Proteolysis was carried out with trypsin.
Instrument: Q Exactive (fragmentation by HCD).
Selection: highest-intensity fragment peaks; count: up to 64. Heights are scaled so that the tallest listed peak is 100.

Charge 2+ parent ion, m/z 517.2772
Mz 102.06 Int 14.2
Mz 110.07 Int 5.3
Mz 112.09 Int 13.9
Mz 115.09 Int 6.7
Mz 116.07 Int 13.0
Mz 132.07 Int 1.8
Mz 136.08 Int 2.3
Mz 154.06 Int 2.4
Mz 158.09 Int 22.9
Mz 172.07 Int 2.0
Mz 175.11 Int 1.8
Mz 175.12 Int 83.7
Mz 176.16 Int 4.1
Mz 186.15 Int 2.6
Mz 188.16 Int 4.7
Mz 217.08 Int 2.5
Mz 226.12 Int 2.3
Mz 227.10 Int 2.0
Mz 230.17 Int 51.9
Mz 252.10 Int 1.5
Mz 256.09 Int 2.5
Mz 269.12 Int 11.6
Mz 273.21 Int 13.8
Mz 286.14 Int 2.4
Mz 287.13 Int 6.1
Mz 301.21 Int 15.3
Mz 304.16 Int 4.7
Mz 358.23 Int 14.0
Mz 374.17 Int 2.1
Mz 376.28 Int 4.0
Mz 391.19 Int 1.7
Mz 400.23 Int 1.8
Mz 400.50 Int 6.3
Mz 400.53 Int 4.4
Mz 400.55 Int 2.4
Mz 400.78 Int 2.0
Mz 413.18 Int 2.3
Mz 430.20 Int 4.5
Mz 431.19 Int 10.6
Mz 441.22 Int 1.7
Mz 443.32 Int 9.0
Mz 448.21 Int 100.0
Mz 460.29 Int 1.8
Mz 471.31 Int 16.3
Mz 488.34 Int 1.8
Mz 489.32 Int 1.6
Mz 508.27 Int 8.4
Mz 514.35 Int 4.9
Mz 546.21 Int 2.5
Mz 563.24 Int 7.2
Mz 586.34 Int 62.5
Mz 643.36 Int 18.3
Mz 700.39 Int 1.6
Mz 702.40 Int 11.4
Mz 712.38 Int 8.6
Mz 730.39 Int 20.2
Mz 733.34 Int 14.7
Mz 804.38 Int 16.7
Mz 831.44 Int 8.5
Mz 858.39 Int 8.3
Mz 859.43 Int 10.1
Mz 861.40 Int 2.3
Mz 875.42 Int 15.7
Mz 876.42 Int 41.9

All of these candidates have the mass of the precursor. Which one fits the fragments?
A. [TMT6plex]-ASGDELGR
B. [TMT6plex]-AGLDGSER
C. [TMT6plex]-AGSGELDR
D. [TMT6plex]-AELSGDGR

Which one? B, [TMT6plex]-AGLDGSER. Totals of matched b and y ions: 4 for A, 13 for B, 5 for C and 4 for D.

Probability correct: 98%
Assignments:
  102.06 imm(E)
  112.09 imm(R-NH3)
  158.09 y1-NH3
  175.12 y1
  217.08 internal SE
  230.17 cleaved tag
  273.21 a1
  286.14 internal GLD
  287.13 y2-NH3
  301.21 b1
  304.16 y2
  358.23 b2
  374.17 y3-NH3
  391.19 y3
  430.20 y4-H2O
  431.19 y4-NH3
  443.32 a3
  448.21 y4
  471.31 b3
  508.27 parent-H2O++
  546.21 y5-NH3
  563.24 y5
  586.34 b4
  643.36 b5
  702.40 a6
  712.38 b6-H2O
  730.39 b6
  733.34 y7
  831.44 a7
  859.43 b7